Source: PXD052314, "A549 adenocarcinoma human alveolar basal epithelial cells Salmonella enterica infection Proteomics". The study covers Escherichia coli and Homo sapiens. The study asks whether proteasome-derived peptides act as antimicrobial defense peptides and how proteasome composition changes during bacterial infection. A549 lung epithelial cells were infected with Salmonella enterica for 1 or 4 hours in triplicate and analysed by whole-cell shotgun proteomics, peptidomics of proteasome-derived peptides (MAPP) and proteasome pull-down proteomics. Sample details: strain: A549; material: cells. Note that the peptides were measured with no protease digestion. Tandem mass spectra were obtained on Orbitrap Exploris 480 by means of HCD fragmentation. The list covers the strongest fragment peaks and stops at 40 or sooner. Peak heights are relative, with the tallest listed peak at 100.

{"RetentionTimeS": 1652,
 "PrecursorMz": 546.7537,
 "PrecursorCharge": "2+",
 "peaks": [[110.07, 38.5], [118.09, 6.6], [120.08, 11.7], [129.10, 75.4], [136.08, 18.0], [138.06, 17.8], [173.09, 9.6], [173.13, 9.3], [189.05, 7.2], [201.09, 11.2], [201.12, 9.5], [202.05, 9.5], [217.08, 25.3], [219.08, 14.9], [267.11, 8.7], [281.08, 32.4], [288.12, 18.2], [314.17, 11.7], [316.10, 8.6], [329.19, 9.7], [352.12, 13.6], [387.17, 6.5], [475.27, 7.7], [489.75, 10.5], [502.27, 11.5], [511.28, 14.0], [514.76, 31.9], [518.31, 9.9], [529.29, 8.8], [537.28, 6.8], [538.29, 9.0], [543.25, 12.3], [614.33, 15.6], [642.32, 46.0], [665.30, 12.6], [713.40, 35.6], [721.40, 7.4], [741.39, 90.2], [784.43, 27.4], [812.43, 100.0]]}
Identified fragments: 812.43 b8; 741.39 b7; 642.32 b6; 713.40 a7; 281.08 y2; 514.76 precursor-CH4SO++; 784.43 a8; 217.08 y2-CH4SO; 288.12 y3-CH4SO; 614.33 a6; 352.12 y3; 543.25 b5
Peptide candidates:
1. (+42.01)-AGSREVVAM(+15.99)D, probability 0.90
Modifications: acetylation on the N-terminus and oxidation on M9
Matched intensity: 54%
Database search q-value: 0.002
Protein match: Interferon-stimulated gene 20 kDa protein (ISG20, Q96AZ6)
Protein positions: 2-11
Precursor neutral mass: 1091.493 Da